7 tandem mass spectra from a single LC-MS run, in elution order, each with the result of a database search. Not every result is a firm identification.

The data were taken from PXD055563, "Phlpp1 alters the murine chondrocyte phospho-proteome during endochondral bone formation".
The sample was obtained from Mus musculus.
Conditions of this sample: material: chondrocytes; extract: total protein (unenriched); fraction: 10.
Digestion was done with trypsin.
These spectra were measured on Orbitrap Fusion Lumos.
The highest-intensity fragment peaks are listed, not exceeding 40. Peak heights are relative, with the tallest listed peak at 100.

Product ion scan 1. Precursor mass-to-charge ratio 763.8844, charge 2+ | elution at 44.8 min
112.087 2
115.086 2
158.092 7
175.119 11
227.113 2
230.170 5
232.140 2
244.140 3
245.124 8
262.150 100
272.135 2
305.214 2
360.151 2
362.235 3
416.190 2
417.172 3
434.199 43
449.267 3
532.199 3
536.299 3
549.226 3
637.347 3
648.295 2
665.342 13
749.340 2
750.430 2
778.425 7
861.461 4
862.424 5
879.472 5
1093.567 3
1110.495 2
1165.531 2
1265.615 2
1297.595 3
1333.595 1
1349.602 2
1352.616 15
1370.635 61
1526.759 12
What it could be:
* (+304.21)-GSSELTVDGDSR: 0.99
Mods: a TMTpro tag on the N-terminus
Bonds covered: 10 of 11
Species: Mus musculus
Residues whose order the peaks leave open: G9-D10
Peak annotations:
m/z 112.087: R-NH3 immonium
m/z 158.092: y1-NH3
m/z 175.119: y1
m/z 244.140: y2-H2O
m/z 245.124: y2-NH3
m/z 262.150: y2
m/z 305.214: tag ion
m/z 360.151: y3-NH3
m/z 362.235: b1
m/z 416.190: y4-H2O
m/z 417.172: y4-NH3
m/z 434.199: y4
m/z 449.267: b2
m/z 532.199: y5-NH3
m/z 536.299: b3
m/z 549.226: y5
m/z 637.347: a4
m/z 648.295: y6
m/z 665.342: b4
m/z 749.340: y7
m/z 750.430: a5
m/z 778.425: b5
m/z 861.461: b6-H2O
m/z 862.424: y8
m/z 879.472: b6
m/z 1093.567: b8
m/z 1165.531: y11
m/z 1265.615: b10
m/z 1526.759: p

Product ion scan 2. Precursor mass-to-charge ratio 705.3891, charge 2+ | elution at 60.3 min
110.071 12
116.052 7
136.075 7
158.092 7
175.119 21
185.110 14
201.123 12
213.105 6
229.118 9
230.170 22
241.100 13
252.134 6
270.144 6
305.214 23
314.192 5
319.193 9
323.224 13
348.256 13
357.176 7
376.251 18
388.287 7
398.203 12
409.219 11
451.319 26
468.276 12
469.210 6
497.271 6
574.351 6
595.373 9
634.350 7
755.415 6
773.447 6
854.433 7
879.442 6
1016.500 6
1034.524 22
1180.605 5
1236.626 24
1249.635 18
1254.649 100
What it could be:
* (+304.21)-APTAQVESFR: 0.99
Mods: a TMTpro tag on the N-terminus
Bonds covered: 5 of 9
Species: Mus musculus
Residues whose order the peaks leave open: P2-T3, A4-Q5, V6-E7, S8-F9
Peak annotations:
m/z 158.092: y1-NH3
m/z 175.119: y1
m/z 252.134: PTA-H2O internal
m/z 270.144: PTA internal
m/z 305.214: tag ion
m/z 348.256: a1
m/z 357.176: QVE internal
m/z 376.251: b1
m/z 398.203: PTAQ internal
m/z 409.219: y3
m/z 497.271: PTAQV internal
m/z 574.351: b3
m/z 773.447: b5
m/z 1034.524: y9

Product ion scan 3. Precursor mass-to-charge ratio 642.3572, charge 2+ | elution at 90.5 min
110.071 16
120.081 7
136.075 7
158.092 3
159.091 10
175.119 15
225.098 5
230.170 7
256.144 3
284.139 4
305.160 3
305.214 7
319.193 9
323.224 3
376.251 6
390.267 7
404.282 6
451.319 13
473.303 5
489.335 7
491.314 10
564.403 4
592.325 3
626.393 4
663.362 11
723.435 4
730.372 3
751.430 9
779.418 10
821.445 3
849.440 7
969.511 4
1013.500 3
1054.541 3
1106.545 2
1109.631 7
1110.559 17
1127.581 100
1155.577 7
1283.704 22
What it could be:
* (+304.21)-AESAWLFR: 0.99
Mods: a TMTpro tag on the N-terminus
Bonds covered: 6 of 7
Species: Mus musculus
Residues whose order the peaks leave open: L6-F7
Peak annotations:
m/z 120.081: F immonium
m/z 158.092: y1-NH3
m/z 159.091: W immonium
m/z 175.119: y1
m/z 305.160: y2-NH3
m/z 305.214: tag ion
m/z 376.251: b1
m/z 592.325: b3
m/z 663.362: b4
m/z 779.418: y6
m/z 821.445: a5
m/z 849.440: b5
m/z 1283.704: p

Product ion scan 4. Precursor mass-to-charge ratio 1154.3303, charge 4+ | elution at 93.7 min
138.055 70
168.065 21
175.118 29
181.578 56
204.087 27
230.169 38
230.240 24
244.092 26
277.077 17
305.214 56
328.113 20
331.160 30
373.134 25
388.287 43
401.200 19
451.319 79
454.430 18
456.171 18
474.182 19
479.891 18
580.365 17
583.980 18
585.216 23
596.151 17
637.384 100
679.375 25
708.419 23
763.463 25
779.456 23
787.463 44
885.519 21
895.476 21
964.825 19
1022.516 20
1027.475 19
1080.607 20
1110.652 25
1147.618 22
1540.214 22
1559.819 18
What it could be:
* (+42.01)-SQDTEVDMK(+304.21)DVELNELEPEK(+304.21)QPMNAADGAAAGEK(+304.21): 0.60
Peak annotations:
m/z 244.092: ADG internal
m/z 305.214: tag ion
m/z 373.134: b3
m/z 451.319: y1
m/z 456.171: b4-H2O
m/z 474.182: b4
m/z 580.365: y2
m/z 585.216: b5-H2O
m/z 637.384: y3
m/z 679.375: DMK(+304.21) internal
m/z 708.419: y4
m/z 779.456: y5
m/z 787.463: PEK(+304.21)Q internal

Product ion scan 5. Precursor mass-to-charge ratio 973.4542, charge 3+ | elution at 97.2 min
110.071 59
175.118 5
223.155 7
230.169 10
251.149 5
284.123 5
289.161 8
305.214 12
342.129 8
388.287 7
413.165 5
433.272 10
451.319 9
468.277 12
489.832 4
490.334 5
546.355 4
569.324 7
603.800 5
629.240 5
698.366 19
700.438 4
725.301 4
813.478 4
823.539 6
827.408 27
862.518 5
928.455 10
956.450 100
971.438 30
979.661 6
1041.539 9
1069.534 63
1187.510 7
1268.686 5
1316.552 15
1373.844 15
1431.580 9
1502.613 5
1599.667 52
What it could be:
* (+304.21)-YTEEELHIPADETDFVC(+57.02)FEGGR: 0.99
Mods: a TMTpro tag on the N-terminus and carbamidomethylation on C17
Bonds covered: 16 of 21
Species: Mus musculus
Residues whose order the peaks leave open: T13-D14, F15-V16, C17-E19
Peak annotations:
m/z 110.071: H immonium
m/z 175.118: y1
m/z 223.155: LH-CO internal
m/z 251.149: LH internal
m/z 284.123: PAD internal
m/z 289.161: y3
m/z 305.214: tag ion
m/z 413.165: PADE internal
m/z 468.277: b1
m/z 569.324: b2
m/z 603.800: b7++
m/z 629.240: PADETD internal
m/z 698.366: b3
m/z 725.301: y6
m/z 827.408: b4
m/z 928.455: a5
m/z 956.450: b5
m/z 971.438: y8
m/z 1041.539: a6
m/z 1069.534: b6
m/z 1187.510: y10
m/z 1316.552: y11
m/z 1431.580: y12
m/z 1502.613: y13
m/z 1599.667: y14

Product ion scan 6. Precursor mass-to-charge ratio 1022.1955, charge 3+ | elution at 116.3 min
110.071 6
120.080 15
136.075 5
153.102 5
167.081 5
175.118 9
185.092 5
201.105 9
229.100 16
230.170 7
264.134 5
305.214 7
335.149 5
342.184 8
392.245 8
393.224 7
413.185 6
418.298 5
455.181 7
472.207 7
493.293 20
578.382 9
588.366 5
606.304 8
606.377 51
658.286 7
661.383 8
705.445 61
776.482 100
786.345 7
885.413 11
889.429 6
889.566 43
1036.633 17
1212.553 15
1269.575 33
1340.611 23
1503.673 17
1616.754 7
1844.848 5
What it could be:
* (+304.21)-STIVAIFPSPMLYAGPTEVQWHC(+57.02)R: 0.99
Mods: a TMTpro tag on the N-terminus and carbamidomethylation on C23
Bonds covered: 19 of 23
Residues whose order the peaks leave open: P8-S9, P10-M11, P16-E18
Peak annotations:
m/z 110.071: H immonium
m/z 120.080: F immonium
m/z 136.075: Y immonium
m/z 167.081: PS-H2O internal
m/z 175.118: y1
m/z 185.092: PS internal
m/z 201.105: PM-CO internal
m/z 229.100: PM internal
m/z 305.214: tag ion
m/z 335.149: y2
m/z 342.184: PML internal
m/z 392.245: b1
m/z 413.185: PSPM internal
m/z 455.181: y3-NH3
m/z 472.207: y3
m/z 493.293: b2
m/z 578.382: a3
m/z 588.366: b3-H2O
m/z 606.377: b3
m/z 658.286: y4
m/z 705.445: b4
m/z 776.482: b5
m/z 786.345: y5
m/z 885.413: y6
m/z 889.566: b6
m/z 1036.633: b7
m/z 1212.553: y9
m/z 1269.575: y10
m/z 1340.611: y11
m/z 1503.673: y12
m/z 1616.754: y13
m/z 1844.848: y15

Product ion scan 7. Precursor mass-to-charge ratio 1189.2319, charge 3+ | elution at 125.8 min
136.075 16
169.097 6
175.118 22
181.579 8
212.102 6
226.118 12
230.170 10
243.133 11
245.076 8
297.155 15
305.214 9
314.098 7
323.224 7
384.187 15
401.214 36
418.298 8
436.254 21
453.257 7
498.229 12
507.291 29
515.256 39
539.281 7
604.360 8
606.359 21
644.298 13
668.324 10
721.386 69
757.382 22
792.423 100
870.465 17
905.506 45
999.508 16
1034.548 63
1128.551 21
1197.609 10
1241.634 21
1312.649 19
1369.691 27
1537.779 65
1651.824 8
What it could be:
* (+304.21)-MAVDALEYDESAEDANPAGALEEILENPER: 0.99
Mods: a TMTpro tag on the N-terminus
Bonds covered: 21 of 29
Residues whose order the peaks leave open: E10-A15, P17-A18, G19-A20, P28-E29
Peak annotations:
m/z 136.075: Y immonium
m/z 169.097: PA internal
m/z 175.118: y1
m/z 212.102: NP internal
m/z 226.118: PAG internal
m/z 243.133: LE internal
m/z 245.076: DE internal
m/z 297.155: PAGA internal
m/z 305.214: tag ion
m/z 384.187: y3-NH3
m/z 401.214: y3
m/z 436.254: b1
m/z 498.229: y4-NH3
m/z 507.291: b2
m/z 515.256: y4
m/z 539.281: PAGALE internal
m/z 606.359: b3
m/z 644.298: y5
m/z 721.386: b4
m/z 757.382: y6
m/z 792.423: b5
m/z 870.465: y7
m/z 905.506: b6
m/z 999.508: y8
m/z 1034.548: b7
m/z 1128.551: y9
m/z 1197.609: b8
m/z 1241.634: y10
m/z 1312.649: b9
m/z 1369.691: y12
m/z 1537.779: y14
m/z 1651.824: y15